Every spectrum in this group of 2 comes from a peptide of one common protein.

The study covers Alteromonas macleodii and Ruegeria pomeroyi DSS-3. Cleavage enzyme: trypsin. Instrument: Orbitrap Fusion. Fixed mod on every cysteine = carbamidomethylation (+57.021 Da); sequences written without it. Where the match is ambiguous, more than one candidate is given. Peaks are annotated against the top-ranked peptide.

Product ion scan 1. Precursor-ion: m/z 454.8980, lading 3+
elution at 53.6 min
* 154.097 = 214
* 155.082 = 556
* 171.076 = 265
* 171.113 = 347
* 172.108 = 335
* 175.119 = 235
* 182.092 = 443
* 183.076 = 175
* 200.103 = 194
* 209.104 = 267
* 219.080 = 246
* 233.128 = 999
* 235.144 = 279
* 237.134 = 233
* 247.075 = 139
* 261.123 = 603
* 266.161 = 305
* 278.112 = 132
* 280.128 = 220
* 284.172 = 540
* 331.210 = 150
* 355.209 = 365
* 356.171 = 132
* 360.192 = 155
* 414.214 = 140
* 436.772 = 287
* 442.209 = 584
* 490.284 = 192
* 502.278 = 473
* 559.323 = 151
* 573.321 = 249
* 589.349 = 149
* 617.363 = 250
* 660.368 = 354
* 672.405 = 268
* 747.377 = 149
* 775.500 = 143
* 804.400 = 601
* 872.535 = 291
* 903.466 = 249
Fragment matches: a(2) at 172.108 | b(2)-H2O at 182.092 | b(2)-NH3 at 183.076 | b(2) at 200.103 | y(2)-H2O at 266.161 | b(3)-NH3 at 280.128 | y(2) at 284.172 | y(3) at 355.209 | internal FAH at 356.171 | internal PYV at 360.192 | b(4)-H2O at 442.209 | y(4) at 502.278 | y(7) at 747.377 | y(8) at 804.400 | y(9) at 903.466
Candidates:
1) QAPYVGSSAFAHK | 99%

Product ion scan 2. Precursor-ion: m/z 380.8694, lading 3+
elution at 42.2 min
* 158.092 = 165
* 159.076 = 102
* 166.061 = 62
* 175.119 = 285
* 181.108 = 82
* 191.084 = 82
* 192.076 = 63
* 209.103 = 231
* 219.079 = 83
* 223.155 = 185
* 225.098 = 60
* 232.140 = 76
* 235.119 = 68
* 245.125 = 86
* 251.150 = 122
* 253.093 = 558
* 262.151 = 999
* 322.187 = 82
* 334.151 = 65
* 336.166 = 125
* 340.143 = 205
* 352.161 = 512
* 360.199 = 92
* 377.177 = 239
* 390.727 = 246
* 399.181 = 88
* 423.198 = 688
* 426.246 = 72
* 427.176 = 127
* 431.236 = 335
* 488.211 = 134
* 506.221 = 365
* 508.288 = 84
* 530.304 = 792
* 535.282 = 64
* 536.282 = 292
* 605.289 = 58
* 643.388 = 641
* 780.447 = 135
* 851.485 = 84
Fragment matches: y(1)-NH3 at 158.092 | b(2) at 159.076 | y(1) at 175.119 | y(2) at 232.140 | internal AHI at 322.187 | internal MAH at 340.143 | y(3) at 360.199 | y(7)++ at 390.727 | y(8)++ at 426.246 | internal SMAH at 427.176 | y(4) at 431.236 | y(5) at 530.304 | y(10)++ at 535.282 | y(6) at 643.388 | y(7) at 780.447 | y(8) at 851.485
Candidates:
1) ASMAHIVAQGR | 99%

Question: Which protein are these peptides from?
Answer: Citramalate synthase (SPO2130, Q5LRJ7, Ruegeria pomeroyi).

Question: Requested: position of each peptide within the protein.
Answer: ASMAHIVAQGR (127-137), QAPYVGSSAFAHK (292-304).

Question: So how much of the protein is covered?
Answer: Out of 544 residues, 24; that is 4%.